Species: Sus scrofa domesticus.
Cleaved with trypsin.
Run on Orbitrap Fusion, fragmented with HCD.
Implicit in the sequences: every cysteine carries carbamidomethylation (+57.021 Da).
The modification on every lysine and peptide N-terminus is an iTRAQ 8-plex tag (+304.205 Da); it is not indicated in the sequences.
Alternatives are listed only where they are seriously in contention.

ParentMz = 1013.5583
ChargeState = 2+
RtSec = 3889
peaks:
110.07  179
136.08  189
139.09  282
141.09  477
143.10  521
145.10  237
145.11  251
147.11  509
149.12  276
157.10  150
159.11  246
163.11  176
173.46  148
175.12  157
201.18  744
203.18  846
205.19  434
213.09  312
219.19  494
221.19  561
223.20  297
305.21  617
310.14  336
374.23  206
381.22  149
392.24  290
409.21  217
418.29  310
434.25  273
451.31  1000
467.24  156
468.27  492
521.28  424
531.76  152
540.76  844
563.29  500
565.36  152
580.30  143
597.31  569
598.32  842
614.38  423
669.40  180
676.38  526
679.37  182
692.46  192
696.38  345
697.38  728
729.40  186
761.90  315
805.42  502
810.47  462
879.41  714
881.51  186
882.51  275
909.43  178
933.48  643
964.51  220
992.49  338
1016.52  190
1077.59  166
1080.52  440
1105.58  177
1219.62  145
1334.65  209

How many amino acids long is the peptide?
12 amino acid residues.

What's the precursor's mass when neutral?
Result 2025.102 Da; calc: (m/z − 1.00728) × 2.

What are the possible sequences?
1. SEWGDLLNDLQK [almost certain]

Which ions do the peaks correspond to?
* 451.31 = y1
* 692.46 = y3
* 392.24 = b1
* 521.28 = b2
* 879.41 = b5
* 992.49 = b6
* 1105.58 = b7
* 1219.62 = b8
* 1334.65 = b9
* 679.37 = a3
* 1077.59 = a7

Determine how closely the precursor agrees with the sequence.
Theory gives m/z 1013.5569; the error is then +1.4 ppm.

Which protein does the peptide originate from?
ATP-dependent 6-phosphofructokinase, muscle type (PFKM, Q2HYU2), residues 130 to 141; the same sequence is also encoded elsewhere (other genes: 3).